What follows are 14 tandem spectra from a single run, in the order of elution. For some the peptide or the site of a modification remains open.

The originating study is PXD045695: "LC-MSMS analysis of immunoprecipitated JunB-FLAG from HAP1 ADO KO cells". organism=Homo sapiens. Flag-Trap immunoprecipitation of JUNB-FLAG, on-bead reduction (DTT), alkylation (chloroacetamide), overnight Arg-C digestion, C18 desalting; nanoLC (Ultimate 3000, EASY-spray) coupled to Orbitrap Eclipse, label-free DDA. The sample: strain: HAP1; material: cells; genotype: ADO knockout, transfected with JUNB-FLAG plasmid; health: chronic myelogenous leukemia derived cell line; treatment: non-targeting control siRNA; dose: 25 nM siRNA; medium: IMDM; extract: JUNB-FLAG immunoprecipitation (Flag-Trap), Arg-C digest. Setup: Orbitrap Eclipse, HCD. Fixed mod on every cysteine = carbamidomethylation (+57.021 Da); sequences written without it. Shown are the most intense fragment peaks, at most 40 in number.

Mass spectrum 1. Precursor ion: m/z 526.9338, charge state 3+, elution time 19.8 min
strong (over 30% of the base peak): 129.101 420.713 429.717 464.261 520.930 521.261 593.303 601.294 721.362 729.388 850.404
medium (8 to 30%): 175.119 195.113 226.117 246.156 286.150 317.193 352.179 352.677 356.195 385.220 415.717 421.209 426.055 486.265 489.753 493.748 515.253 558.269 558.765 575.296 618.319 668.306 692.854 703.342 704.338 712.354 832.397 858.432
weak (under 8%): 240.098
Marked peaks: 175.119 y1, 246.156 y2, 317.193 y3, 464.261 y4, 593.303 y5, 721.362 y6, 850.404 y7, 489.753 y8 2+, 286.150 b2, 385.220 b3, 486.265 b4, 601.294 b5, 729.388 b6, 858.432 b7, 429.717 b7 2+, 493.748 b8 2+, 558.269 b9 2+, 575.296 y5-H2O, 704.338 y6-NH3, 352.179 y6-H2O 2+, 832.397 y7-H2O, 356.195 b6-H2O 2+, 420.713 b7-H2O 2+, 421.209 b7-NH3 2+, 520.930 prec-H2O 3+, 521.261 prec-NH3 3+
Leading candidate: REVTDKEQEFAAR (prob. 99%)
Source protein: Band 4.1-like protein 3 (EPB41L3, Q9Y2J2)
Taxon: Homo sapiens

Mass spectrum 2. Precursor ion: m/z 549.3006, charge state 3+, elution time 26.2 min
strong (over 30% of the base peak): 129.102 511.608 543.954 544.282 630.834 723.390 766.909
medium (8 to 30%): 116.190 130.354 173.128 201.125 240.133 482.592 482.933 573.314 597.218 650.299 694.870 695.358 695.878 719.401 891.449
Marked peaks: 573.314 y9 2+, 630.834 y10 2+, 694.870 y11 2+, 723.390 y12 2+, 766.909 y13 2+, 511.608 y13 3+, 201.125 b2, 240.133 b3-H2O, 173.128 a2
Leading candidate: LSGKDTEQIRETLR (prob. 90%)
Source protein: Suppressor of fused homolog (SUFU, Q9UMX1)
Taxon: Homo sapiens

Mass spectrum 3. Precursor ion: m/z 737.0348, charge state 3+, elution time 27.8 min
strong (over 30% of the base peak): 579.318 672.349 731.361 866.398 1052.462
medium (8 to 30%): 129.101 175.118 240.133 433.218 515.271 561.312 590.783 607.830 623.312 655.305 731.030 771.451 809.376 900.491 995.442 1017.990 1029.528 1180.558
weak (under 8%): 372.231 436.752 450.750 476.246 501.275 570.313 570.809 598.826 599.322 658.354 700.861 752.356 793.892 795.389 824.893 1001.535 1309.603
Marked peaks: 175.118 y1, 476.246 y4, 623.312 y5, 752.356 y6, 809.376 y7, 866.398 y8, 995.442 y9, 1052.462 y10, 1180.558 y11, 590.783 y11 2+, 1309.603 y12, 655.305 y12 2+, 824.893 y15 2+, 433.218 b3, 561.312 b4, 771.451 b6, 900.491 b7, 450.750 b7 2+, 1029.528 b8, 515.271 b8 2+, 579.318 b9 2+, 607.830 b10 2+, 672.349 b11 2+, 700.861 b12 2+, 793.892 b14 2+, 1017.990 b18 2+, 570.313 b9-H2O 2+, 570.809 b9-NH3 2+, 598.826 b10-H2O 2+, 1001.535 a8, 731.030 prec-H2O 3+, 731.361 prec-NH3 3+, 599.322 b10-H2O 2+ iso1
Leading candidate: RFEKPLEEKGEGGEFSVDR (prob. 90%)

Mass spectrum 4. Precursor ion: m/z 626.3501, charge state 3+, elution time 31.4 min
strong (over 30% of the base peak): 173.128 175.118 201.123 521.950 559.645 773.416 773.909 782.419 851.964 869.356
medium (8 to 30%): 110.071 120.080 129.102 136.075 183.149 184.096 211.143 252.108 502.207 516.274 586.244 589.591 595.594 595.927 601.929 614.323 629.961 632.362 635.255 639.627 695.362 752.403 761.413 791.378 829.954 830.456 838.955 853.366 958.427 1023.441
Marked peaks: 175.118 y1, 614.323 y5, 782.419 y14 2+, 521.950 y14 3+, 838.955 y15 2+, 559.645 y15 3+, 201.123 b2, 632.362 b12 2+, 851.964 b16 2+, 773.416 y14-H2O 2+, 773.909 y14-NH3 2+, 829.954 y15-H2O 2+, 830.456 y15-NH3 2+, 173.128 a2, 183.149 internal LP-CO, 211.143 internal LP
Leading candidate: SILPTAPRAAREPNIDR (prob. 90%)
Source protein: Eukaryotic translation initiation factor 4B (EIF4B, P23588)
Taxon: Homo sapiens

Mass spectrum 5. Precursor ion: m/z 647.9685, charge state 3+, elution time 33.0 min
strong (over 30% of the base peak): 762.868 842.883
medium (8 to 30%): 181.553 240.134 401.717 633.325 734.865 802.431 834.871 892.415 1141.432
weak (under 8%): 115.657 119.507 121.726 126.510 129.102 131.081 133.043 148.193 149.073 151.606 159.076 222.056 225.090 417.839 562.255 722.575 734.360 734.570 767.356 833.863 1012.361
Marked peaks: 802.431 y7, 401.717 y7 2+, 633.325 y11 2+, 734.360 y13 2+, 762.868 y14 2+, 842.883 y15 2+, 562.255 y15 3+, 892.415 y16 2+, 159.076 b2, 240.134 b3-H2O, 131.081 a2, 133.043 imm. C(cam), 734.865 y13 2+ iso1
Leading candidate: GTVCGSDGRSYPSVCALR (prob. 90%)
Source protein: Insulin-like growth factor-binding protein-like 1 (IGFBPL1, Q8WX77)
Taxon: Homo sapiens

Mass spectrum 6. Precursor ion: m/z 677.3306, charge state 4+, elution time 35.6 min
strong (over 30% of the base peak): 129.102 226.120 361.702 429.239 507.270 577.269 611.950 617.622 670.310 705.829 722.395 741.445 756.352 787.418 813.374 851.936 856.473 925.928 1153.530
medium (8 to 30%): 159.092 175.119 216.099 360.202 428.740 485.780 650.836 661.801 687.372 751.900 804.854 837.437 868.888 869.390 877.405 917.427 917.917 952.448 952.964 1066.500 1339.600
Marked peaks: 175.119 y1, 360.202 y3, 507.270 y4, 722.395 y6, 361.702 y6 2+, 952.448 y8, 1066.500 y9, 1153.530 y10, 577.269 y10 2+, 1339.600 y11, 670.310 y11 2+, 705.829 y12 2+, 756.352 y13 2+, 813.374 y14 2+, 877.405 y15 2+, 925.928 y16 2+, 617.622 y16 3+, 741.445 b6, 856.473 b7, 428.740 b7 2+, 661.801 y11-NH3 2+, 804.854 y14-NH3 2+, 868.888 y15-NH3 2+, 216.099 internal NT, 226.120 internal PQ, 159.092 imm. W, 869.390 y15-NH3 2+ iso1
Leading candidate: KQKWAVDPQNTAWSNDDSKFGQR (prob. 99%)
Source protein: PIN2/TERF1-interacting telomerase inhibitor 1 (PINX1, Q96BK5)
Taxon: Homo sapiens

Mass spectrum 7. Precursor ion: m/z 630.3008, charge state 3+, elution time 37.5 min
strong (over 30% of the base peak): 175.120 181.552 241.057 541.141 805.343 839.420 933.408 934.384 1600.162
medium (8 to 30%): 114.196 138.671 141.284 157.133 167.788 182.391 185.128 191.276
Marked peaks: 175.120 y1, 805.343 y6, 933.408 y7, 185.128 b2, 839.420 b9-H2O, 157.133 a2
Leading candidate: IALGNEASTVQEEEQDR (prob. 90%)
Source protein: Serine/threonine-protein kinase Nek3 (NEK3, P51956)
Taxon: Homo sapiens

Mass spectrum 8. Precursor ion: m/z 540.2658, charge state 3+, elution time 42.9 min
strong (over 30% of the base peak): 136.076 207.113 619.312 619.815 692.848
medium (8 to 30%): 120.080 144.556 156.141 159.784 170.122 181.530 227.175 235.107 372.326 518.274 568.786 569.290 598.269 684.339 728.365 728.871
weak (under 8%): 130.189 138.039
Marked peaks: 568.786 y9 2+, 619.312 y10 2+, 692.848 y11 2+, 728.365 y12 2+, 235.107 b2, 684.339 y11-NH3 2+, 207.113 a2, 120.080 imm. F, 136.076 imm. Y, 569.290 y9 2+ iso1, 619.815 y10 2+ iso1, 728.871 y12 2+ iso1
Leading candidate: YAFTTVSCRMLNR (prob. 90%)
Source protein: Inter-alpha-trypsin inhibitor heavy chain H5 (ITIH5, Q86UX2)
Taxon: Homo sapiens

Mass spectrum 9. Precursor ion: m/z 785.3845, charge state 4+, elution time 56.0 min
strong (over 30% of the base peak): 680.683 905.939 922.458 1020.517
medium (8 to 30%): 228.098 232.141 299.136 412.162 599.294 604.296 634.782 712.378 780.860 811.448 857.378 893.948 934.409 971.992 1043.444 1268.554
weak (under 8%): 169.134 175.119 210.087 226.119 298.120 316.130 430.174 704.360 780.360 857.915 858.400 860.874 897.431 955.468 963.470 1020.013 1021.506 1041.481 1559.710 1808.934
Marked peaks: 175.119 y1, 1043.444 y7, 1268.554 y9, 634.782 y9 2+, 599.294 b5, 712.378 b6, 811.448 b7
Leading candidate: HQSFVLVGETGSGKTTQIPQWCVEYMR (prob. 90%)
Source protein: ATP-dependent RNA helicase DHX15 (DHX15, O43143)
Taxon: Homo sapiens

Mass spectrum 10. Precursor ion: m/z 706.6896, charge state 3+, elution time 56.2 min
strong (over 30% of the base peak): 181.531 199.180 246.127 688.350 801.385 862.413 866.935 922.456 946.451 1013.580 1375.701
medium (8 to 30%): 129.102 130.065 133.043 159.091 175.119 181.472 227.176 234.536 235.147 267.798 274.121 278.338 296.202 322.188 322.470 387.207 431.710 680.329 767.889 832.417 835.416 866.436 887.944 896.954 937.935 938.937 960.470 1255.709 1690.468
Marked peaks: 175.119 y1, 322.188 y2, 835.416 y6, 922.456 y7, 1375.701 y11, 688.350 y11 2+, 866.436 y14 2+, 946.451 y15 2+, 227.176 b2, 387.207 b3, 801.385 y13-NH3 2+, 937.935 y15-NH3 2+, 199.180 a2, 246.127 internal LC-CO, 274.121 internal LC, 133.043 imm. C(cam), 159.091 imm. W, 866.935 y14 2+ iso1
Leading candidate: LLCLQDPNNKSNWNVFR (prob. 90%)
Source protein: Lysine-specific demethylase 3A (KDM3A, Q9Y4C1)
Taxon: Homo sapiens

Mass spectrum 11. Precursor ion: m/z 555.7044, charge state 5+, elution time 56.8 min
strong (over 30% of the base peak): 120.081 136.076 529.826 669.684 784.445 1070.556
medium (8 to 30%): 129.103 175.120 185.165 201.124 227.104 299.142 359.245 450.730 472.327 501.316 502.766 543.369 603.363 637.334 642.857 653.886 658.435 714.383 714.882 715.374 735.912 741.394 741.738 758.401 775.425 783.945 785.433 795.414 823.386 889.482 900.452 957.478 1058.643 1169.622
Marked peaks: 175.120 y1, 359.245 y3, 472.327 y4, 543.369 y5, 129.103 b2 2+, 889.482 b16 2+, 120.081 imm. F
Leading candidate: KKETELLGSFSKNESVPEVEALLAR (prob. 90%)
Source protein: Protein diaphanous homolog 3 (DIAPH3, Q9NSV4)
Taxon: Homo sapiens

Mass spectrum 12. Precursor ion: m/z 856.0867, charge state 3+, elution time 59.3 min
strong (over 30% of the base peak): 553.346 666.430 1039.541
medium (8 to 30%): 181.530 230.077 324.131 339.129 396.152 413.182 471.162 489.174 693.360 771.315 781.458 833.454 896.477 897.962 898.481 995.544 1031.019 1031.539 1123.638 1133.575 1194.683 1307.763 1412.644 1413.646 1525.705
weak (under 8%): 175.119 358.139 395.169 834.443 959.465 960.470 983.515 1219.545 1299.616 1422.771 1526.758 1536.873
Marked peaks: 175.119 y1, 553.346 y5, 666.430 y6, 781.458 y7, 896.477 y8, 995.544 y9, 1123.638 y10, 1194.683 y11, 1307.763 y12, 1422.771 y13, 833.454 y15 2+, 897.962 y16 2+, 1039.541 y19 2+, 1133.575 y21 2+, 230.077 b3, 358.139 b5, 489.174 b6, 1031.019 y19-NH3 2+, 471.162 b6-H2O
Leading candidate: GGDAGMP(+15.99)GIEENDLAKVDDLPPALR (prob. 95%); or GGDAGM(+15.99)PGIEENDLAKVDDLPPALR (prob. 5%)
Source protein: Protein GOLM2 (GOLM2, Q6P4E1)
Taxon: Homo sapiens

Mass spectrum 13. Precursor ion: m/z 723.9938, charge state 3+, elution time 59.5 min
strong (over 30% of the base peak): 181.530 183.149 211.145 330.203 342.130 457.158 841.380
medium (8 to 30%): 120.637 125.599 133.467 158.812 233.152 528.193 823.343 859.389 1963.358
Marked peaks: 233.152 y2, 330.203 y3, 859.389 b10, 841.380 b10-H2O, 342.130 internal PED, 457.158 internal EDPD, 528.193 internal PDEDA
Leading candidate: ATGEGGASDLPEDPDEDAIPIT (prob. 60%); or another sequence or form (prob. 40%)

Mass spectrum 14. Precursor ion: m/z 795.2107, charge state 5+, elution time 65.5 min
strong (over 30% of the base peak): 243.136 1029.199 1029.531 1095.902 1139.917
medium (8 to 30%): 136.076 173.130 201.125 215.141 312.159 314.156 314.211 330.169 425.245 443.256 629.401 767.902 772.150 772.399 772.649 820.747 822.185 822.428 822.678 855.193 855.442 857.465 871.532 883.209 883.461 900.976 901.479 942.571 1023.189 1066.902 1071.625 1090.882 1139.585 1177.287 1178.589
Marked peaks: 629.401 y5, 871.532 y7, 942.571 y8, 1071.625 y9, 857.465 y15 2+, 900.976 y16 2+, 1029.199 y26 3+, 1066.902 y27 3+, 1095.902 y28 3+, 1139.585 y29 3+, 1177.287 y30 3+, 243.136 b2, 330.169 b3, 443.256 b4, 1178.589 b20 2+, 312.159 b3-H2O, 425.245 b4-H2O, 215.141 a2, 173.130 internal SI-CO, 201.125 internal SI, 314.211 internal SIL, 136.076 imm. Y, 901.479 y16 2+ iso1, 1029.531 y26 3+ iso1, 1139.917 y29 3+ iso1
Leading candidate: IESILMSLPLTARWEYMHSPSENSKEAEILEVLR (prob. 90%)
Source protein: Oxygen-dependent coproporphyrinogen-III oxidase, mitochondrial (CPOX, P36551)
Taxon: Homo sapiens